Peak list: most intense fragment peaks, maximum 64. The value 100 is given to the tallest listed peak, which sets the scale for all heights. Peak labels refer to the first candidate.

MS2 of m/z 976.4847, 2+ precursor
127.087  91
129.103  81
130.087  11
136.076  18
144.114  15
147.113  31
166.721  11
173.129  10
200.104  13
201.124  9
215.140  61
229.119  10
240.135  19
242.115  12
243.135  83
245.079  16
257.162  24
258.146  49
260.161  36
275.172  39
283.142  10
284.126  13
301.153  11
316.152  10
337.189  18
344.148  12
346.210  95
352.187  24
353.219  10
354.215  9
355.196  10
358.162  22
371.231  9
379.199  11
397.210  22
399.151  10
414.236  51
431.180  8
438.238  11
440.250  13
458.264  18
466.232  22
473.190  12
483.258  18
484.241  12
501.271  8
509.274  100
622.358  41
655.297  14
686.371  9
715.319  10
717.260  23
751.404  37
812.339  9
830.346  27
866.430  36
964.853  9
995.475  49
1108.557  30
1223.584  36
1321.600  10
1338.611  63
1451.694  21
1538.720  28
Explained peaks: 129.103: a1 | 130.087: y1-17 | 136.076: imm. Y | 147.113: y1 | 173.129: int(SI-28) | 200.104: int(AQ) | 201.124: int(SI) | 215.140: int(LE-28) | 229.119: int(ID) | 243.135: int(LE) | 245.079: int(ED) | 257.162: y2-18 | 258.146: a2 | 275.172: y2 | 316.152: int(SID) | 344.148: int(IDD) | 346.210: y3 | 358.162: int(DLE) | 397.210: b3-17 | 414.236: b3 | 431.180: int(SIDD) | 458.264: int(EKSI) | 473.190: int(DDLE) | 483.258: b4-18 | 484.241: b4-17 | 501.271: b4 | 509.274: y4 | 622.358: y5 | 751.404: y6 | 866.430: y7 | 995.475: y8 | 1108.557: y9 | 1223.584: y10 | 1338.611: y11 | 1451.694: y12 | 1538.720: y13
Candidates, best first:
1) [Carbamyl]-LEKSIDDLEDELYAQK	95%
Calculated mass: 1950.9422 Da | Precursor mass error: +6.5 ppm | Bond coverage: 13 of 15 | From protein: Tropomyosin alpha-1 chain (TPM1, P09493) | Species: Homo sapiens

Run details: Taxonomy: Homo sapiens. The sample: clinical group: histologically normal; time: adult; material: heart; extract: basic reversed-phase peptide fractionation; method: basic reversed-phase fractionation, LTQ Orbitrap Velos; fraction: 12. Cleavage enzyme: trypsin. Which fragmentation method? HCD.